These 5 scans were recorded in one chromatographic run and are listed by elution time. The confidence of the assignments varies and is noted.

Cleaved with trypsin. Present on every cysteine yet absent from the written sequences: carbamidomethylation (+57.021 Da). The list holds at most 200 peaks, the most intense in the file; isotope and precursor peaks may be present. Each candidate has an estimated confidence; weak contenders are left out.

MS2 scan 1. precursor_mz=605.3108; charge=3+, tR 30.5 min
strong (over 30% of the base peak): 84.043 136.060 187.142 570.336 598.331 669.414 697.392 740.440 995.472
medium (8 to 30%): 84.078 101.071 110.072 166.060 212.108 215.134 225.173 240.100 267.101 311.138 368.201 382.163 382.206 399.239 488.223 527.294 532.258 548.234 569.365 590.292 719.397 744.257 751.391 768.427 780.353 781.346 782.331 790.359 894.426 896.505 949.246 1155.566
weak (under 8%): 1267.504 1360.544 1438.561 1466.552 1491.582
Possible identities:
1. RIEQAVAQQAEWQEK (99%)
Cleavages seen: 8 of 14
What each peak is: 84.043: Imm-E-H2O, 84.078: Imm-K-NH3, 101.071: Imm-Q, 382.206: b3-NH3+, 399.239: b3+, 527.294: b4+, 570.336: a5+, 590.292: y4+, 598.331: b5+, 697.392: b6+, 740.440: a7+, 751.391: b7-NH3+, 768.427: b7+, 790.359: y6+, 896.505: b8+

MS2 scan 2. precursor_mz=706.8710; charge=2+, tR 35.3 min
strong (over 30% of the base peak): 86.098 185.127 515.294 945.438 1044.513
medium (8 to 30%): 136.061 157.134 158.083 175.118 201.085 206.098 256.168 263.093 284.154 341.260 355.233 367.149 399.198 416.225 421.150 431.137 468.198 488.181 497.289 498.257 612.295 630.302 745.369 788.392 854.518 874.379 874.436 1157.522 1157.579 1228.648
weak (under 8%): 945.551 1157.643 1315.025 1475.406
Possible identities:
1. IAAIVAEDDVPSGR (99%)
Cleavages seen: 10 of 13
What each peak is: 86.098: Imm-L/I, 157.134: a2+, 175.118: y1+, 185.127: b2+, 201.085: internal AE, 256.168: b3+, 355.233: internal AAIV, 399.198: y4-NH3+, 416.225: y4+, 431.137: internal AEDD, 497.289: y5-H2O+, 498.257: y5-NH3+, 515.294: y5+, 612.295: y6-H2O+, 630.302: y6+, 745.369: y7+, 874.379: y8+, 945.438: y9+, 1044.513: y10+, 1157.579: y11+, 1228.648: y12+

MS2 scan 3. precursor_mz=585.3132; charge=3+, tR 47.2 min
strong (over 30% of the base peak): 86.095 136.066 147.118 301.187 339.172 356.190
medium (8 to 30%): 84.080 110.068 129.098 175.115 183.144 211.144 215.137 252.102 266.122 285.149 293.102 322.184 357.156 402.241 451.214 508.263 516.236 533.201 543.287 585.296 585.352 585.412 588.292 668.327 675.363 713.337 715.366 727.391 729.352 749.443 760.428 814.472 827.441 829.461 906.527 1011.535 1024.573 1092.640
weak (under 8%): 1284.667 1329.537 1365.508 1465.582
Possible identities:
1. NGLACITPISALNQPGK (99%)
Cleavages seen: 10 of 16
What each peak is: 84.080: Imm-K-NH3, 86.095: Imm-L/I, 147.118: y1+, 211.144: internal PI, 215.137: internal IT, 285.149: b3+, 301.187: y3+, 339.172: b4-NH3+, 356.190: b4+, 516.236: b5+, 543.287: y5+, 713.337: b7-NH3+, 727.391: y7+, 814.472: y8+, 827.441: b8+, 1024.573: y10+

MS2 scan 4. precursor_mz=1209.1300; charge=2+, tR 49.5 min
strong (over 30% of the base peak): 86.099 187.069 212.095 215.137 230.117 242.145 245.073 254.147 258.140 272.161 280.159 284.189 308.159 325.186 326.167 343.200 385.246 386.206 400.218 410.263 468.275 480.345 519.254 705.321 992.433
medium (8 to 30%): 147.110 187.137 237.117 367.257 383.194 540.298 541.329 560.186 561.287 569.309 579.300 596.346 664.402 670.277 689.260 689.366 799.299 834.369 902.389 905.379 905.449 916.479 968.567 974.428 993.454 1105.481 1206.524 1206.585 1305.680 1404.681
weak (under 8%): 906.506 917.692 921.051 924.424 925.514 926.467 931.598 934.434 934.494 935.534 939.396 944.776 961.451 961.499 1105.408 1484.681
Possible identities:
1. LQTLGLTQGTVVTLSAEGEDEQK (50%)
2. LQTLGLTQGTVVTISAEGEDEQK (50%)
What each peak is for the leading candidate: 86.099: Imm-L/I, 147.110: y1+, 242.145: b2+, 254.147: internal TLG-H2O, 258.140: y2-NH3+, 272.161: internal TLG, 325.186: b3-H2O+, 326.167: b3-NH3+, 343.200: b3+, 385.246: internal TLGL, 386.206: y3-H2O+, 400.218: internal QTLG, 519.254: y4+, 705.321: y6+, 834.369: y7+, 905.379: y8+, 974.428: y9-H2O+, 992.433: y9+, 1105.481: y10+, 1206.524: y11+, 1404.681: y13+

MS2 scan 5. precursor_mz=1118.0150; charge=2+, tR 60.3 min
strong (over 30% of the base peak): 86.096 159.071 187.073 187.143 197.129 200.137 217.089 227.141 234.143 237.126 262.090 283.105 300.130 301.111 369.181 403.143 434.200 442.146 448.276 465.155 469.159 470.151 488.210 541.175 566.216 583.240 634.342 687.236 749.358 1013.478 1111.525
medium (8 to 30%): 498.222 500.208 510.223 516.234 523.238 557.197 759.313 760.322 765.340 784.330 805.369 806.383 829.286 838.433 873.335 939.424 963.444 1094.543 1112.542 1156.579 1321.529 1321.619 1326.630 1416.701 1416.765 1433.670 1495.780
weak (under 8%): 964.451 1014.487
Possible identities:
1. DAEGNITTIFCTYDADTLSK (90%)
Cleavages seen: 7 of 19
What each peak is: 86.096: Imm-L/I, 159.071: a2+, 187.073: b2+, 234.143: y2+, 283.105: internal EGN-H2O, 301.111: internal EGN, 403.143: internal DADT, 448.276: y4+, 465.155: internal YDAD, 469.159: b5-H2O+, 470.151: b5-NH3+, 583.240: b6-NH3+, 634.342: y6+, 749.358: y7+, 784.330: b8-H2O+, 1013.478: y9+, 1014.487: y9+ iso1, 1433.670: y12+